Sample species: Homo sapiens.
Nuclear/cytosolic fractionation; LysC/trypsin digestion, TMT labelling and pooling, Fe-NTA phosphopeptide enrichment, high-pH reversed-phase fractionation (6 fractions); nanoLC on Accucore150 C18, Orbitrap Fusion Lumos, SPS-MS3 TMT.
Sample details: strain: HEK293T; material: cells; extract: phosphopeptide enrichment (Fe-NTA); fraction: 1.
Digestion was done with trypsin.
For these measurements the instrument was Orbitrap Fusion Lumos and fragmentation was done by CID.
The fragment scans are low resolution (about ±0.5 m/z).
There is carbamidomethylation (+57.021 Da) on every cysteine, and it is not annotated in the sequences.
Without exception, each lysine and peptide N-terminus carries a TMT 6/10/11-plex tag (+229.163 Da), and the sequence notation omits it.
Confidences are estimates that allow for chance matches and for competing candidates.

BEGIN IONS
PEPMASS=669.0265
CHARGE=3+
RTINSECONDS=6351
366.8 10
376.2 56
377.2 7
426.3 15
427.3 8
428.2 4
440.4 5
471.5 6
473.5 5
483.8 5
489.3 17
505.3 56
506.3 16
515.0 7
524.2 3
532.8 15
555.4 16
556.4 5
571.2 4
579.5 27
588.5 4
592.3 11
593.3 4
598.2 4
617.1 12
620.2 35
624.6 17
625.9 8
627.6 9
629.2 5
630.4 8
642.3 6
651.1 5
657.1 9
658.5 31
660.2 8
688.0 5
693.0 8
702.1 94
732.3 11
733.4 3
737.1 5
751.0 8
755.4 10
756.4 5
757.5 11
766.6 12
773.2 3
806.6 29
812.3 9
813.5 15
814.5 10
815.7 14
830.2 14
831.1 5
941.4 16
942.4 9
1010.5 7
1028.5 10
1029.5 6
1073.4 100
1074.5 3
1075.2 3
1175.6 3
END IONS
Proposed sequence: ILVSIGESFGT[Phospho]SEK (prob. 80%); ILVSIGESFGTS[Phospho]EK (prob. 20%)
Assignments for the leading candidate:
y1: 376.2
y2: 505.3
y3: 592.3
y4: 773.2
y5: 830.2
y6++: 489.3
y7++: 532.8
y9++: 625.9
b3: 555.4
b4: 642.3
b5: 755.4
b7: 941.4
b8: 1028.5
b8++: 515.0
b9: 1175.6
b12++: 751.0
b13++: 815.7
y5-H3PO4: 732.3
y5-H3PO4++: 366.8
y6-H3PO4++: 440.4
y7-H3PO4++: 483.8
b8-H2O: 1010.5
b9-H2O++: 579.5
b11-H3PO4++: 658.5
b12-H3PO4++: 702.1
b13-H2O++: 806.6
b13-H3PO4++ or y12-H2O++: 766.6
y5-H2O or b6: 812.3
y1 isotope: 377.2
y2 isotope: 506.3
b3 isotope: 556.4
y3 isotope: 593.3
y5-H3PO4 isotope: 733.4
b5 isotope: 756.4
y5 isotope: 831.1
b7 isotope: 942.4
b8 isotope: 1029.5